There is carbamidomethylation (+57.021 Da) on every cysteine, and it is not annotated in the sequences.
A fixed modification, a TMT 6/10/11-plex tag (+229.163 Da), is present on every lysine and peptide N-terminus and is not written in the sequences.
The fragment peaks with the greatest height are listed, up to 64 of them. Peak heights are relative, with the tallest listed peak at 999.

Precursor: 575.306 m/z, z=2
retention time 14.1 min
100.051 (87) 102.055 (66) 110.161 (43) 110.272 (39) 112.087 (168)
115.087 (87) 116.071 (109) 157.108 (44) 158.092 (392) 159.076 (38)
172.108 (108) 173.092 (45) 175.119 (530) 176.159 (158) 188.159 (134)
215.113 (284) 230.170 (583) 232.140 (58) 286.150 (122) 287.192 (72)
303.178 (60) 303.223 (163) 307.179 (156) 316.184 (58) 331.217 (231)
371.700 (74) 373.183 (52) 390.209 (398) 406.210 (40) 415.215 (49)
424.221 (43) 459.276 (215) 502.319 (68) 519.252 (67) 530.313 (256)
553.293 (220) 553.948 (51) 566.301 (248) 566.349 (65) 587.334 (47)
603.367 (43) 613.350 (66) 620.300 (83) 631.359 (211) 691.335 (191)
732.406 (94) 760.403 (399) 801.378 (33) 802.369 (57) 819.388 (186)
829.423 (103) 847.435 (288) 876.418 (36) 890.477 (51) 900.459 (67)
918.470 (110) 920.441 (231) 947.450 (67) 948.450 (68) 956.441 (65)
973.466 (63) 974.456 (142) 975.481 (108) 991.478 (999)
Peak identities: y1 +R at 175.119 | y2 +G at 232.140 | y3 +A at 303.178 | y4 +S at 390.209 | y5 +E at 519.252 | y6 +T at 620.300 | y7 +A at 691.335 | y8 +Q at 819.388 | b1 +T at 331.217 | b2 +Q at 459.276 | b3 +A at 530.313 | b4 +T at 631.359 | b5 +E at 760.403 | b6 +S at 847.435 | b7 +A at 918.470 | y1-H2O at 157.108 | y1-NH3 at 158.092 | y2-NH3 at 215.113 | y3-NH3 at 286.150 | y4-NH3 at 373.183 | y8-H2O at 801.378 | y8-NH3 at 802.369 | b4-H2O at 613.350 | b6-H2O at 829.423 | b7-H2O at 900.459 | a1 at 303.223 | a3 at 502.319 | a4 at 603.367 | a5 at 732.406 | a7 at 890.477 | precursor-H2O++ at 566.301 | int. SA at 159.076 | int. AT at 173.092 | imm E at 102.055 | imm R-NH3 at 112.087 | cleaved tag at 230.170
Shortlist:
1. TQATESAGR (confidence 99%)
Modified residues: only the fixed ones; Formula: C43[13C]4H81N14[15N]O18; Share of listed intensity explained: 64%; Cleavages seen: 8 of 8; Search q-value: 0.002; Protein: Lymphocyte-specific protein 1 (Lsp1, A0A8I5ZYW3); Location: 354-362; Cleavage: one end was not made by the enzyme

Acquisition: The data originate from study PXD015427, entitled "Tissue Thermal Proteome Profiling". This one is from Rattus norvegicus. For digestion, trypsin was used. The peptide ions were fragmented by HCD; the mass spectrometer was Q Exactive.